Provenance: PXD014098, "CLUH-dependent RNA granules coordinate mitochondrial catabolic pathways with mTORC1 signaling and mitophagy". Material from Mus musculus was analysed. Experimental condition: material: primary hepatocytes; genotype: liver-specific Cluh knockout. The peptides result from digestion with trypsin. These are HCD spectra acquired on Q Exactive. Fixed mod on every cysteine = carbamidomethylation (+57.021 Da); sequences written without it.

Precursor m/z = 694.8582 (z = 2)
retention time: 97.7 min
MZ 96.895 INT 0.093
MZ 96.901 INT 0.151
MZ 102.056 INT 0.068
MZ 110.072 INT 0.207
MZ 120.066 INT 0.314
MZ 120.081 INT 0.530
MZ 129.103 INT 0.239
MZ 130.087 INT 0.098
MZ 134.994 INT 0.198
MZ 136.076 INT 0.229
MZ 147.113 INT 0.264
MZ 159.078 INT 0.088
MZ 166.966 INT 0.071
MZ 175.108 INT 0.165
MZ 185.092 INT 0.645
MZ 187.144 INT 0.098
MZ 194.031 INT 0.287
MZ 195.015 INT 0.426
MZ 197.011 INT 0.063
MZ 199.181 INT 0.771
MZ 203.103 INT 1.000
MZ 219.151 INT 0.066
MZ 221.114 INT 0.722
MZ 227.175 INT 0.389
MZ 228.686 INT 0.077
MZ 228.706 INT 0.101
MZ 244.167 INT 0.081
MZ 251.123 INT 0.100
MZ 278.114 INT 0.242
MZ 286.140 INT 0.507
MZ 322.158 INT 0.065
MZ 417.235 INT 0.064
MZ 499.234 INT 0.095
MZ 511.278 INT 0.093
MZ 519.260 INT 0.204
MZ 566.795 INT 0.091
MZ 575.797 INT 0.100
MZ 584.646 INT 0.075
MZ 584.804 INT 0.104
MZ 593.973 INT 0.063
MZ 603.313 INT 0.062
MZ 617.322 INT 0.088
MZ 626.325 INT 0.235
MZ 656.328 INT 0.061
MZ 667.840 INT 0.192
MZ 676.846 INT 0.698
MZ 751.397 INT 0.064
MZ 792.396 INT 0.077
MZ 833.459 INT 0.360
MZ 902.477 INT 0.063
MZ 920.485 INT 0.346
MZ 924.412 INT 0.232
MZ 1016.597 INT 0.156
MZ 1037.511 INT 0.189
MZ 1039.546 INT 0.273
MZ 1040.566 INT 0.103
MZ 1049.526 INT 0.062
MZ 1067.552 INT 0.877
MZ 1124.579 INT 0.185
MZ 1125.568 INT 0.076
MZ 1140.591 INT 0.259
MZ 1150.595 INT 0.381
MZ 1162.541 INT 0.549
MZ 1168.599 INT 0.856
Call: ILTERGYSFTTT, 0.99
Elemental formula: C62H97N15O21 | Monoisotopic mass: 1387.6983 Da | Precursor error: +2.5 ppm | Matched intensity: 51% | Bonds covered: 6 of 11 | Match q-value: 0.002 | Neutral mass: 1387.702 Da | Termini: one end was not made by the enzyme | Stretches of unproven order: T3-Y7
Fragment assignments: y1-H2O = 102.06 | y1 = 120.07 | imm F = 120.08 | imm Y = 136.08 | a2 = 199.18 | y2-H2O = 203.10 | y2 = 221.11 | b2 = 227.18 | y3 = 322.16 | b7^2 = 417.24 | b10-H2O^2 = 575.80 | b10^2 = 584.80 | b11-H2O^2 = 626.33 | b7 = 833.46 | b8-H2O = 902.48 | b8 = 920.49 | b9 = 1067.55 | b10-H2O = 1150.60 | y10 = 1162.54 | b10 = 1168.60